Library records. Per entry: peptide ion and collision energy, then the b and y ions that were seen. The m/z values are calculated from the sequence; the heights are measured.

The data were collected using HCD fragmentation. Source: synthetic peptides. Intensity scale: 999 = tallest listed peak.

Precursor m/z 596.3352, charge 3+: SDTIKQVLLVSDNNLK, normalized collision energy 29
147.113 105 y1
203.066 66 b2
260.197 29 y2
304.114 29 b3
386.714 55 b7++
395.209 80 y7++
417.198 31 b4
443.256 52 b8++
488.283 115 y4
545.293 26 b5
603.310 164 y5
650.361 21 b12++
673.352 203 b6
690.342 999 y6
772.420 567 b7
789.410 628 y7
885.504 407 b8
902.494 365 y8
998.588 239 b9
1015.578 26 y9

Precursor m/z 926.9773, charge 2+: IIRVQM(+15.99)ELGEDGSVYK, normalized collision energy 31
147.113 355 y1
310.176 999 y2
409.245 93 y3
553.298 643 y5
668.325 137 y6
722.859 93 b13++
886.482 275 b7
999.566 270 b8
1300.657 323 b11
1543.778 264 b14

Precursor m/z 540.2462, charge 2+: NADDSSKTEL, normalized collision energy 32
132.102 366 y1
186.087 976 b2
301.114 161 b3
362.192 74 y3
416.141 88 b4
483.225 37 y9++
490.287 276 y4
503.173 53 b5
577.319 338 y5
664.351 443 y6
779.378 550 y7
819.348 74 b8
894.405 999 y8
948.391 113 b9
965.442 147 y9

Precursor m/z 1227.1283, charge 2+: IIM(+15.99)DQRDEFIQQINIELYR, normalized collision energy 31
175.119 104 y1
227.175 13 b2
451.266 95 y3
580.309 41 y4
693.393 19 y5
767.372 15 b12++
773.397 9 b6
807.436 61 y6
888.424 64 b7
920.520 40 y7
983.013 999 y15++
1017.467 44 b8
1040.526 17 y16++
1048.579 31 y8
1176.637 46 y9
1436.790 57 y11
1565.832 53 y12

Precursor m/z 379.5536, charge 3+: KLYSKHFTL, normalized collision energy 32
132.102 999 y1
233.150 400 y2
242.186 96 b2
405.250 92 b3
448.237 145 y7++
452.756 37 b7++
492.282 103 b4
517.277 186 y4
620.377 82 b5
732.404 293 y6
895.467 190 y7

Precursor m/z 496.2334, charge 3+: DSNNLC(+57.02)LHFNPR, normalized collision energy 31
175.119 81 y1
203.066 316 b2
272.172 372 y2
317.109 49 b3
335.675 630 y5++
386.215 328 y3
392.217 442 y6++
431.152 34 b4
472.232 957 y7++
528.774 616 y8++
533.283 906 y4
585.795 484 y9++
642.817 362 y10++
670.342 999 y5
686.333 35 y11++
783.426 530 y6
943.457 572 y7
954.410 35 b8
1056.541 75 y8

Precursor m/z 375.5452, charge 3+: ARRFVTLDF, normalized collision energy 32
166.086 861 y1
192.627 62 b3++
266.161 63 b4++
281.113 55 y2
315.695 72 b5++
366.219 558 b6++
422.761 185 b7++
480.275 999 b8++

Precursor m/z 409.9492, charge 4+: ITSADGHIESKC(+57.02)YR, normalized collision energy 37
175.119 207 y1
215.139 103 b2
249.610 10 y3++
313.658 9 y4++
338.182 139 y2
357.174 60 y5++
383.854 10 y9+++
421.695 8 y6++
478.237 42 y7++
498.213 370 y3
546.766 170 y8++
575.277 152 y9++
626.308 130 y4
632.791 180 y10++
668.309 95 y11++
682.315 7 b7
711.825 75 y12++
713.340 521 y5
842.383 999 y6
955.467 771 y7
1149.547 14 y9
1264.574 8 y10

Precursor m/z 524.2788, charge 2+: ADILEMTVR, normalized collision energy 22
175.119 39 y1
187.071 85 b2
274.187 46 y2
300.155 551 b3
374.705 34 y6++
375.235 133 y3
413.239 211 b4
431.247 270 y7++
488.760 21 y8++
506.276 453 y4
542.282 126 b5
635.318 999 y5
673.323 24 b6
748.402 798 y6
774.370 14 b7
861.486 111 y7
873.439 11 b8
976.513 20 y8

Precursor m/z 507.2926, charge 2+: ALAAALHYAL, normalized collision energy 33
132.102 999 y1
185.128 827 b2
256.166 259 b3
327.203 78 b4
366.202 24 y3
398.240 48 b5
503.261 331 y4
616.345 92 y5
648.383 55 b7
687.382 138 y6
758.420 209 y7
811.446 71 b8
829.457 391 y8

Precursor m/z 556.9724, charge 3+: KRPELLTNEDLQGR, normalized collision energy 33
175.119 229 y1
232.140 404 y2
237.145 31 y4++
256.153 42 b4++
285.203 150 b2
312.695 250 b5++
360.199 590 y3
369.237 252 b6++
416.201 24 y7++
419.761 130 b7++
466.725 26 y8++
473.283 852 y4
476.782 84 b8++
511.299 312 b4
523.267 36 y9++
541.304 110 b9++
588.310 999 y5
598.817 127 b10++
624.383 707 b5
717.353 640 y6
737.467 446 b6
770.908 27 y13++
831.396 636 y7
838.515 118 b7
932.443 363 y8
952.557 68 b8
1045.527 24 y9
1196.627 27 b10

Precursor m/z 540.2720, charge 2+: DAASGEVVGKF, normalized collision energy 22
166.086 293 y1
187.071 834 b2
258.108 520 b3
294.181 82 y2
345.140 237 b4
351.203 572 y3
402.162 27 b5
411.721 26 y8++
447.240 229 y9++
450.271 338 y4
457.733 102 b10++
482.759 27 y10++
531.205 85 b6
549.340 154 y5
630.273 293 b7
678.382 88 y6
729.341 343 b8
735.404 522 y7
786.363 89 b9
822.436 999 y8
893.473 699 y9
914.458 144 b10